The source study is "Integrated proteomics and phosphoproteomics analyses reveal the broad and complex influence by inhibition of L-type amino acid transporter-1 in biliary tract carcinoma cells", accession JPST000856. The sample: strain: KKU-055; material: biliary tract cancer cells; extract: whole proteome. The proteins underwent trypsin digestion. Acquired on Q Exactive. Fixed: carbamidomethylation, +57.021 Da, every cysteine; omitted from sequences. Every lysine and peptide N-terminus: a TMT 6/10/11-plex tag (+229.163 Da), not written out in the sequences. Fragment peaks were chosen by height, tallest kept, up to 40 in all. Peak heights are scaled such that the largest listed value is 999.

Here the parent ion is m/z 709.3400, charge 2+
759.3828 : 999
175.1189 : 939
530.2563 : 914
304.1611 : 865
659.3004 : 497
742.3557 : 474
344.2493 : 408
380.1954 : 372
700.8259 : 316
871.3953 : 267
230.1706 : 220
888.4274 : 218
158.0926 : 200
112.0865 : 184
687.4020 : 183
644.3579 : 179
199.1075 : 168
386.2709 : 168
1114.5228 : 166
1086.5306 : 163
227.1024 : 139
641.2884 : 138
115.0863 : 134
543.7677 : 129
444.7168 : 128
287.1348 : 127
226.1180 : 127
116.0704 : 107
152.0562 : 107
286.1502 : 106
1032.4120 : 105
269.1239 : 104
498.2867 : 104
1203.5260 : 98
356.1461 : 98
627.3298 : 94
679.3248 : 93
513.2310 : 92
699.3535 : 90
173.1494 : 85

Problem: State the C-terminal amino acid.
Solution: R, that is, arginine.

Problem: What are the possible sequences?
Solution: REEDEPEER
Probability: 99%
Not ruled out: n/a

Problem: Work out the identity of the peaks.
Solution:
immonium R-NH3 112.0865
y1-NH3 158.0926
y1 175.1189
EP-CO internal 199.1075
EP internal 227.1024
tag ion 230.1706
y2-H2O 286.1502
y2-NH3 287.1348
y2 304.1611
EPE internal 356.1461
b4^2 380.1954
b1 386.2709
b5^2 444.7168
b2-NH3 498.2867
y4-NH3 513.2310
y4 530.2563
b3-NH3 627.3298
y5-H2O 641.2884
b3 644.3579
y5 659.3004
precursor-NH3^2 700.8259
b4-NH3 742.3557
b4 759.3828
b5-NH3 871.3953
b5 888.4274
y8 1032.4120
a7 1086.5306
b7 1114.5228

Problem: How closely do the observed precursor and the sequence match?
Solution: Calculated m/z: 709.3415; error: -2.1 ppm.

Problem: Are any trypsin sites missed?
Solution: 1, on the C-terminal side of R1.

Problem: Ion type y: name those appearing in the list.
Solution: y1, y2, y4, y5 and y8.